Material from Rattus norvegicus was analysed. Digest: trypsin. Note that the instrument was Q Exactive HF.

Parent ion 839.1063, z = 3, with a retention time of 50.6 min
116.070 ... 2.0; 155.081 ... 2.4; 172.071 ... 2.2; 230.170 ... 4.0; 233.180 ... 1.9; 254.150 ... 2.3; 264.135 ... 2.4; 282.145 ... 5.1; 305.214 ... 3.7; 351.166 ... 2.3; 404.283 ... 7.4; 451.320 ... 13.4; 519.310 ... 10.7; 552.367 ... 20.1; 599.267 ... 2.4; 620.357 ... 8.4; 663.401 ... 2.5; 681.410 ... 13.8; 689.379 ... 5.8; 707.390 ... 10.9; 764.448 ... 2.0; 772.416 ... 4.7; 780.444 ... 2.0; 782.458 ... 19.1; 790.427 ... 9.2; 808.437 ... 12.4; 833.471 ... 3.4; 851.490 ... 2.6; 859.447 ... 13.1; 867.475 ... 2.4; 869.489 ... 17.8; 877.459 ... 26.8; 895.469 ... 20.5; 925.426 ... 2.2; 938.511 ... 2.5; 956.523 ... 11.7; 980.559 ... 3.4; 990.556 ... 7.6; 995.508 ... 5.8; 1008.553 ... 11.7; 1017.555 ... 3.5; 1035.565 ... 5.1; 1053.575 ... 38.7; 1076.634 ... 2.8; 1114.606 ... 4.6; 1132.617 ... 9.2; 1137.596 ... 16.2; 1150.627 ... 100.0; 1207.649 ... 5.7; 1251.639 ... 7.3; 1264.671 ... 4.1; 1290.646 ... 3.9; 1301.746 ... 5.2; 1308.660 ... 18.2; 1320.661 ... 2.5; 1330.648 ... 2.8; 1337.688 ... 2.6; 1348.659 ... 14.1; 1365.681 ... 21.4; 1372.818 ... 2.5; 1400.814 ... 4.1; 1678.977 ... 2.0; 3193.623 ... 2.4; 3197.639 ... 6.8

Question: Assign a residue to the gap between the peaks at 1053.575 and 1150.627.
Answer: Observed 97.052, residue mass 97.053, matched to proline (P).

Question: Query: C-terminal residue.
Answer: Lysine, symbol K.

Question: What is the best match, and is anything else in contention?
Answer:
  [TMTpro]-VDTSTSLENGGPPSSTETK[TMTpro], probability 99%

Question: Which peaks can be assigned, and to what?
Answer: {"451.320": "y1", "552.367": "y2", "681.410": "y3", "782.458": "y4", "869.489": "y5", "956.523": "y6", "1053.575": "y7", "1150.627": "y8", "1207.649": "y9", "1264.671": "y10", "404.283": "b1", "519.310": "b2", "620.357": "b3", "707.390": "b4", "808.437": "b5", "895.469": "b6", "1008.553": "b7", "1137.596": "b8", "1251.639": "b9", "1308.660": "b10", "1365.681": "b11", "663.401": "y3-H2O", "764.448": "y4-H2O", "938.511": "y6-H2O", "1035.565": "y7-H2O", "1132.617": "y8-H2O", "689.379": "b4-H2O", "790.427": "b5-H2O", "877.459": "b6-H2O", "1290.646": "b10-H2O", "1348.659": "b11-NH3", "780.444": "a5", "867.475": "a6", "980.559": "a7", "1337.688": "a11", "155.081": "int(GP)", "172.071": "int(NG)", "264.135": "int(PPS-H2O)", "282.145": "int(PPS)", "599.267": "int(PPSSTE)", "305.214": "tag ion"}

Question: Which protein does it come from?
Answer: Clustered mitochondria protein homolog (Cluh, A0A0U1RRV5), residues 674 to 692 (not unique: other genes encoding it, 1).